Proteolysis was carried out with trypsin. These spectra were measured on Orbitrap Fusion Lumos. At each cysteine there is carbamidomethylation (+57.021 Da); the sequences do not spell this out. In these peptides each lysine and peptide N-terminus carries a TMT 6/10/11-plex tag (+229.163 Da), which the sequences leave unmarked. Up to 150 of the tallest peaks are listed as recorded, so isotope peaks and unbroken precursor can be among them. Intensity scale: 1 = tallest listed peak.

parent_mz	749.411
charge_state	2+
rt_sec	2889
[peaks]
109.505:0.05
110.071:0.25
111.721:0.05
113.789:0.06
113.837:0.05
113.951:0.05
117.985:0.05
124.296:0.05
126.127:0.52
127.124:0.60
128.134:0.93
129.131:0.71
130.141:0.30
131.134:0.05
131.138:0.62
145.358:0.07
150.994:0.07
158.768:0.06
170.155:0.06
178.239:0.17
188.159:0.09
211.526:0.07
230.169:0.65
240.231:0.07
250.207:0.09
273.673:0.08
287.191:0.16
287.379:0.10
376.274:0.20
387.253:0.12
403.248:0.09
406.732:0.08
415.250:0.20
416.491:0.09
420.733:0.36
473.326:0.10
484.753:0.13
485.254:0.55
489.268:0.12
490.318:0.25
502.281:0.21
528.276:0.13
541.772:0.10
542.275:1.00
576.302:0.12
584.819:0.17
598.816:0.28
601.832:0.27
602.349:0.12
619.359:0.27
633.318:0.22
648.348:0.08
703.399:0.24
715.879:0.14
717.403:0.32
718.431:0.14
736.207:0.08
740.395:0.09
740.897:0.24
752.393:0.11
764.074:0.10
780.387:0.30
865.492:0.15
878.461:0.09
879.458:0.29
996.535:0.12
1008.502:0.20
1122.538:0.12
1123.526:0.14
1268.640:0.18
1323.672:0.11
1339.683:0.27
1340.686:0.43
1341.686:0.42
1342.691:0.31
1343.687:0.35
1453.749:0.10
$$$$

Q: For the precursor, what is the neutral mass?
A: The value is 1496.807 Da, the product of (m/z − 1.00728) and 2.

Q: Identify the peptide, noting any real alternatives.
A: GQSMFVENK
Confidence: 0.99
Other contenders: none

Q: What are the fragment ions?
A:
128.134,reporter ion
129.131,reporter ion
230.169,intact tag
131.138,reporter ion
127.124,reporter ion
485.254,b3-NH3
126.127,reporter ion
780.387,b5
130.141,reporter ion
879.458,b6
619.359,y3
490.318,y2
740.897,p-NH3(2+)
633.318,b4
502.281,b3
376.274,y1
1008.502,b7
415.250,b2
287.191,b1
865.492,y5
718.431,y4
387.253,a2
996.535,y6
1122.538,b8
752.393,a5
740.395,p-H2O(2+)
131.134,reporter ion

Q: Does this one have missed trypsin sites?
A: There are none.

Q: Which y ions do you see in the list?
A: y1, y2, y3, y4, y5 and y6.

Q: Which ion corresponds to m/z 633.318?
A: At m/z 633.318 the ion is b4, which denotes the first 4 residues (GQSM), charge 1+.

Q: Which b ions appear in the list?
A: b1, b2, b3, b4, b5, b6, b7 and b8.